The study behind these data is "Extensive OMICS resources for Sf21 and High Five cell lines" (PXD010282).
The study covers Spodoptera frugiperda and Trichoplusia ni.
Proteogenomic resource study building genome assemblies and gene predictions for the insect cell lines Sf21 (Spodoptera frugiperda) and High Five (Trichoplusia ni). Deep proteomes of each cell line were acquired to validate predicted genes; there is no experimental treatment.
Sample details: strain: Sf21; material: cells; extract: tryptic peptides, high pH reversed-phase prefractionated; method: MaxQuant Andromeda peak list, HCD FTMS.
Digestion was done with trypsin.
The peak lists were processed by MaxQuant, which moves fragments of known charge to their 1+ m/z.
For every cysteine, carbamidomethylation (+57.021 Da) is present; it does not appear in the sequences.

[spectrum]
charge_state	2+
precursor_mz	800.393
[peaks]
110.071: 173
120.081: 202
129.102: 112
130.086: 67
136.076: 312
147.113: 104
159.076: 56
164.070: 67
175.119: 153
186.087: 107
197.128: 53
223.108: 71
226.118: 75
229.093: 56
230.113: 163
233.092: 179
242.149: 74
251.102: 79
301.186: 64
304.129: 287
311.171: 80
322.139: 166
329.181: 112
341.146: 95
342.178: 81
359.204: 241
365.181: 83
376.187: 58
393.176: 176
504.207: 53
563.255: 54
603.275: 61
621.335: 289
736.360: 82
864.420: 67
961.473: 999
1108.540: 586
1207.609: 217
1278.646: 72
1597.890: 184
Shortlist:
- YSAAVFPQDYVPSR (confidence 99%)
Modified residues: none | Elemental formula: C74H106N18O22 | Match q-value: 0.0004 | Neutral mass: 1598.771 Da
Matched peaks:
175.119  y1 +R
359.204  y3 +PS
621.335  y5 +YV
961.473  y8 +PQD
1108.540  y9 +F
1207.609  y10 +V
1278.646  y11 +A
251.102  b2 +YS
322.139  b3 +A
393.176  b4 +A
736.360  b7 +VFP
864.420  b8 +Q
342.178  y3-NH3
233.092  b2-H2O
304.129  b3-H2O
223.108  a2
365.181  a4
159.076  SA internal
197.128  VP internal
226.118  PQ internal
230.113  SAA internal
242.149  AAV internal
329.181  SAAV internal
341.146  PQD internal
504.207  PQDY internal
603.275  PQDYV internal
120.081  imm. F
136.076  imm. Y